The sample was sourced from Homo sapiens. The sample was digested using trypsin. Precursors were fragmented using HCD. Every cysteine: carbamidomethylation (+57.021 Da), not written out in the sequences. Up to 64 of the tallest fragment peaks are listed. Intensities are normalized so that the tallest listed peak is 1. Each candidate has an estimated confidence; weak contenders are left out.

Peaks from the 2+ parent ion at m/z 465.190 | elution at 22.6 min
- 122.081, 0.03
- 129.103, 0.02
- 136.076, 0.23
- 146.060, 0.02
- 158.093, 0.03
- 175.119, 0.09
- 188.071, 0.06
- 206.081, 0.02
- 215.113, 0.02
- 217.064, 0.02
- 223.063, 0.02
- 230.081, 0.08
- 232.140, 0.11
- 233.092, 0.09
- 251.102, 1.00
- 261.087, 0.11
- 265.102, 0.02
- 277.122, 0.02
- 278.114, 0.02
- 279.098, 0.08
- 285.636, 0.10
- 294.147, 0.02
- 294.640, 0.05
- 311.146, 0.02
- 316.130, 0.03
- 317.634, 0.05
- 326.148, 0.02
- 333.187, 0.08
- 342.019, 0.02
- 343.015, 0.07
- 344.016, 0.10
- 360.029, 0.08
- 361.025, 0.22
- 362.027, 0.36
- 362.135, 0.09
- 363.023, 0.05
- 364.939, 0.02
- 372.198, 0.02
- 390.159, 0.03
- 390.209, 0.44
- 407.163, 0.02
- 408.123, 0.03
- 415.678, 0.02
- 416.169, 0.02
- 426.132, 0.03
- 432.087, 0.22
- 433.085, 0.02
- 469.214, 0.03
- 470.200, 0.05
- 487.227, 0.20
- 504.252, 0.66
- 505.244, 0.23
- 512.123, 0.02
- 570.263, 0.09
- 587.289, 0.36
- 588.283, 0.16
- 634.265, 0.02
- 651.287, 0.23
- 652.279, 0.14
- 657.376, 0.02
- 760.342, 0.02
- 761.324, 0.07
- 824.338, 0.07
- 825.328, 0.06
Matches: {"DYM[+15.9949]NGTGR": 0.90}
Modified residues: oxidation on M3 | Formula: C36H56N12O15S | Calculated mass: 928.3709 Da | Explained intensity: 58% | Bond coverage: 6 of 7 | Organism: Homo sapiens | Neutral mass: 928.365 Da
Ions assigned: 136.076 (Y immonium), 158.093 (y1-NH3), 175.119 (y1), 215.113 (y2-NH3), 232.140 (y2), 251.102 (a2), 261.087 (b2-H2O), 279.098 (b2), 294.147 (y6-CH4SO(2+)), 317.634 (y6-NH3(2+)), 326.148 (y6(2+)), 333.187 (y3), 362.135 (b3-CH4SO), 372.198 (y4-H2O), 390.209 (y4), 408.123 (b3-H2O), 426.132 (b3), 487.227 (y5-NH3), 504.252 (y5), 587.289 (y6-CH4SO), 634.265 (y6-NH3), 651.287 (y6)